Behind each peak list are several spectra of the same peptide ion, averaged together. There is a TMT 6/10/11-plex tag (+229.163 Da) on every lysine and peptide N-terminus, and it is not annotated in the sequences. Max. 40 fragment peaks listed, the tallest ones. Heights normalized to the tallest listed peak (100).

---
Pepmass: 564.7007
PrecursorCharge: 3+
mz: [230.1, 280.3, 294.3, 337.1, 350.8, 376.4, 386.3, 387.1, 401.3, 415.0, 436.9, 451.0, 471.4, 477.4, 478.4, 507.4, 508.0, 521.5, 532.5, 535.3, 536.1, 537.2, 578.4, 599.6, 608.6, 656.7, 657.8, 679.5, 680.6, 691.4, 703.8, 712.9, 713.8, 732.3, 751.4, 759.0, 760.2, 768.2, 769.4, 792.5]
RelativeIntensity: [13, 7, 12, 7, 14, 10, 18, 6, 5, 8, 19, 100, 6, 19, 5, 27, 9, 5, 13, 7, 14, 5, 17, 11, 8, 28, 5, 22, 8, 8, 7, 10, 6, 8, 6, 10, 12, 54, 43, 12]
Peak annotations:
  376.4 y(1)
  477.4 y(2)
  578.4 y(3)
  679.5 y(4)
  792.5 y(5)
  294.3 b(1)²⁺
  350.8 b(2)²⁺
  386.3 b(3)²⁺
  451.0 b(4)²⁺
  507.4 b(5)²⁺
  608.6 b(7)²⁺
  599.6 b(7)-H2O²⁺
  478.4 y(2) M+1
  680.6 y(4) M+1
Putative peptide: KLAELTTTK
Confidence: very high, 99%
Mods: only the fixed ones; Elemental formula: C68[13C]12H141N14[15N]3O21; Calculated mass: 1691.0802 Da; Explained intensity: 47%; Bonds covered: 8 of 8

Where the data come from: Sampled organism(s): Zea mays. Fragmentation: CID. MS2 resolution: low (0.5 m/z tolerance).